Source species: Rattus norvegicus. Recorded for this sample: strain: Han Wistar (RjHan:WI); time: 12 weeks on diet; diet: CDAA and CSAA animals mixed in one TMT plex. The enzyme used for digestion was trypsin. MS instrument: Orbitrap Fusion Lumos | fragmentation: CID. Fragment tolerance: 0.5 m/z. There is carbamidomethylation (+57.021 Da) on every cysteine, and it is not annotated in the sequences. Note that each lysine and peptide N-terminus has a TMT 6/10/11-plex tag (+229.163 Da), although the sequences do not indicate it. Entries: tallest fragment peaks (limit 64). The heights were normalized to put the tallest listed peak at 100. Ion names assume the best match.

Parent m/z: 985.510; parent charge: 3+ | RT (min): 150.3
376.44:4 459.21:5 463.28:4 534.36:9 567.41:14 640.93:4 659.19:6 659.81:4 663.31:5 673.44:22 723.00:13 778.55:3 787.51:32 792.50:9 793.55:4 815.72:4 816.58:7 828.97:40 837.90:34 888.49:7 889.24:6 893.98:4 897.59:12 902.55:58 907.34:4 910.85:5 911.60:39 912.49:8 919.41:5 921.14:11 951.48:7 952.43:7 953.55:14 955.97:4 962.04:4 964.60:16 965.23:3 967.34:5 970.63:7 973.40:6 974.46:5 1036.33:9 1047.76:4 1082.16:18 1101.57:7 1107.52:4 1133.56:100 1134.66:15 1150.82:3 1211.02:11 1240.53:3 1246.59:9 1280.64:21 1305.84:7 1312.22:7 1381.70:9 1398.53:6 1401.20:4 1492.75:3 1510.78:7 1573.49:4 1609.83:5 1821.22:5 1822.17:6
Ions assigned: 376.44 (y1) | 463.28 (y2) | 534.36 (y3) | 663.31 (y4) | 792.50 (y5) | 907.34 (y6) | 1036.33 (y7) | 1133.56 (y8) | 567.41 (y8 2+) | 1280.64 (y9) | 640.93 (y9 2+) | 1381.70 (y10) | 1510.78 (y11) | 1609.83 (y12) | 1305.84 (y19 2+) | 816.58 (b3) | 459.21 (b4 2+) | 1101.57 (b6) | 673.44 (b8 2+) | 723.00 (b9 2+) | 787.51 (b10 2+) | 837.90 (b11 2+) | 911.60 (b12 2+) | 1082.16 (b15 2+) | 1211.02 (b17 2+) | 1246.59 (b18 2+) | 1492.75 (y11-H2O) | 962.04 (y15-H2O 2+) | 778.55 (b10-H2O 2+) | 828.97 (b11-H2O 2+) | 902.55 (b12-H2O 2+) | 793.55 (y5 isotope) | 1134.66 (y8 isotope)
Peptide: DKNTPSPFVETFPEDEEASK
Estimated probability: 0.99
Other contenders: -
Modified residues: only the fixed ones
Cleavages seen: 16 of 19
From protein: Glutamate--cysteine ligase catalytic subunit (Gclc, P19468)
Position in protein: 210-229
Protein's organism: Rattus norvegicus
Neutral mass: 2953.508 Da